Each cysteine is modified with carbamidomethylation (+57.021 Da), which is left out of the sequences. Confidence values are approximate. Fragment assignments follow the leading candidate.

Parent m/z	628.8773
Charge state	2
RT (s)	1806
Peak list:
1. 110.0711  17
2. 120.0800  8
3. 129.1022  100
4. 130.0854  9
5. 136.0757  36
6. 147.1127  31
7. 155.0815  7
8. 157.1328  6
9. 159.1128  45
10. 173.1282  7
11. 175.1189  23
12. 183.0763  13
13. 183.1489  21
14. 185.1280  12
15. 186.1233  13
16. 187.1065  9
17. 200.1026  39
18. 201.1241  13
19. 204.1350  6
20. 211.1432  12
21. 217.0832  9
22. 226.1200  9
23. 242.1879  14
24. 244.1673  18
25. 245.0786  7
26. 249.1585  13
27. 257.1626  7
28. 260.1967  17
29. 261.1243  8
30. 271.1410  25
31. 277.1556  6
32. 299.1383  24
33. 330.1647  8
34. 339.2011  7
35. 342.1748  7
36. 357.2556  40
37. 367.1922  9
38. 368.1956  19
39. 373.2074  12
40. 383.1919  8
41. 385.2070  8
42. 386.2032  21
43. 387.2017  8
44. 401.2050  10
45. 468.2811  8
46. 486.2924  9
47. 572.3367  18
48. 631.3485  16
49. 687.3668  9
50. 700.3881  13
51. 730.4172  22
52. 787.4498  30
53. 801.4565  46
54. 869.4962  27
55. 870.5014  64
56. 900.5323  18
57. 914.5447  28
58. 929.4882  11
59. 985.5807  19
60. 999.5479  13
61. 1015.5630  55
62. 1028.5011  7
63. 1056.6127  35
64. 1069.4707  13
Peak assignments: 147.11 -> y1 | 260.20 -> y2 | 357.26 -> y3 | 486.29 -> y4 | 787.45 -> y7 | 900.53 -> y8 | 1015.56 -> y9 | 572.34 -> y10^2 | 242.19 -> b2 | 129.10 -> y1-H2O | 130.09 -> y1-NH3 | 468.28 -> y4-H2O | 339.20 -> b3-H2O
Likeliest peptide: LKDISTLEPLK [0.50]; else IKDLSTIEPLK [0.50]
Precursor neutral mass: 1255.740 Da

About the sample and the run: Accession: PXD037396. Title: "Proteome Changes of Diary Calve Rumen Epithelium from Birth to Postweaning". The biological material was derived from Bos taurus. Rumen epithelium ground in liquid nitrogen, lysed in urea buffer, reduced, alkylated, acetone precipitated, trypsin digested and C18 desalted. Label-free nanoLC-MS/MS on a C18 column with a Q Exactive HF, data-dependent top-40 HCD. Sample details: strain: Holstein; material: rumen epithelium. Digested with trypsin. Acquisition: HCD on Q Exactive HF.